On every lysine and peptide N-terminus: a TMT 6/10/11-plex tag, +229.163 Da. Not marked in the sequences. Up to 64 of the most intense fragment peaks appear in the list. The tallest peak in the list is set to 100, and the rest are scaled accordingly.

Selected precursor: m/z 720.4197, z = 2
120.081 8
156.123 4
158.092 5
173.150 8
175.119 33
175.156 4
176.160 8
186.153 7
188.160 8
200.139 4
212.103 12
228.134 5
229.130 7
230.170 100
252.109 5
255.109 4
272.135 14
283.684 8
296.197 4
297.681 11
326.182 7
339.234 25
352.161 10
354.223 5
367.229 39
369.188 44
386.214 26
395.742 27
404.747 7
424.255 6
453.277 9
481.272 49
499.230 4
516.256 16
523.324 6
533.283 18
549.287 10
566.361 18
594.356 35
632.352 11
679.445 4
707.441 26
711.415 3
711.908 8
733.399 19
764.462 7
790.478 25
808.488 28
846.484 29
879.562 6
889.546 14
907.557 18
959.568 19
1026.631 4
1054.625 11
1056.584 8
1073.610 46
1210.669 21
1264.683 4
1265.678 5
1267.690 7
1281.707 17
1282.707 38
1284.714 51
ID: HNILTVFPNR, firm
Chemical formula: C63[13C]4H107N18[15N]O16 | Calculated mass: 1438.8248 Da | Error: +0.1 ppm | Matched intensity: 74% | Bonds covered: 8 of 9 | Measured neutral mass: 1438.825 Da
Fragment matches: 175.12 y1, 386.21 y3, 533.28 y4, 632.35 y5, 733.40 y6, 846.48 y7, 959.57 y8, 1073.61 y9, 367.23 b1, 481.27 b2, 594.36 b3, 707.44 b4, 808.49 b5, 404.75 b5^2, 907.56 b6, 1054.63 b7, 158.09 y1-NH3, 272.14 y2-NH3, 369.19 y3-NH3, 516.26 y4-NH3, 1056.58 y9-NH3, 790.48 b5-H2O, 395.74 b5-H2O^2, 889.55 b6-H2O, 339.23 a1, 453.28 a2, 566.36 a3, 679.45 a4, 879.56 a6, 1026.63 a7, 711.42 precursor-H2O^2, 711.91 precursor-NH3^2, 200.14 internal NI-CO, 212.10 internal PN, 228.13 internal NI, 120.08 Imm-F, 230.17 whole tag

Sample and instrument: Origin (species): Drosophila melanogaster. The digest was prepared with trypsin. Fragmentation by HCD; spectra measured on Orbitrap Fusion.